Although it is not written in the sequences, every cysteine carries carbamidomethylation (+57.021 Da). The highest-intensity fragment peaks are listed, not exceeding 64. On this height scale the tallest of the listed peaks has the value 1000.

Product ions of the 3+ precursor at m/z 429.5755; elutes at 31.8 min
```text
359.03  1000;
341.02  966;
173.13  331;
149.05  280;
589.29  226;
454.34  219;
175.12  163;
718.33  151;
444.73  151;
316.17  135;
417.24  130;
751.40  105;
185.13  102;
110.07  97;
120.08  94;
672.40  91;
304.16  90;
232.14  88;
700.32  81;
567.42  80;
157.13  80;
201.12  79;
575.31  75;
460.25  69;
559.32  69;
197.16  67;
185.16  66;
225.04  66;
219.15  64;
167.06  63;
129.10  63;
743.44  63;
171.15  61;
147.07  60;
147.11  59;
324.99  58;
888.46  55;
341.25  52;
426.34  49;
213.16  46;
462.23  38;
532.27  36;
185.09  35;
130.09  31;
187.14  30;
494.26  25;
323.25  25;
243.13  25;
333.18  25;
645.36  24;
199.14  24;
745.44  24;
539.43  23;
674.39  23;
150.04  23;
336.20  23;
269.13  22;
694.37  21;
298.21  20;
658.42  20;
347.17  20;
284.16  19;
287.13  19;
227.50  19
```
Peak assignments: 147.11: y1; 333.18: y3; 694.37: y6; 751.40: y7; 888.46: y8; 444.73: y8 2+; 494.26: y9 2+; 201.12: b2; 129.10: y1-H2O; 130.09: y1-NH3; 173.13: a2; 110.07: imm(H); 120.08: imm(F)
Possible identities:
  TVVVHGFTLGEK (near certain, 99%)
Mods: none
Elemental formula: C59H95N15O17
Mass error: +1.3 ppm
Explained intensity: 18%
Bond coverage: 7 of 11
Protein's organism: Bos taurus
Observed mass: 1285.705 Da
Order not fixed by the main ion series: T1-V2, F7-L9, G10-E11
Probably mixed in: KLVIIEGDLER, 3+, precursor 428.92. Ions: 175.12: y1; 304.16: y2; 341.25: b3; 417.24: y3; 454.34: b4; 532.27: y4; 567.42: b5; 589.29: y5; 718.33: y6

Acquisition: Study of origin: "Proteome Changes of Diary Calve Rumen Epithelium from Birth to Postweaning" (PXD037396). Organism(s): Bos taurus. Proteolysis was carried out with trypsin. Fragmentation by HCD; spectra measured on Q Exactive HF.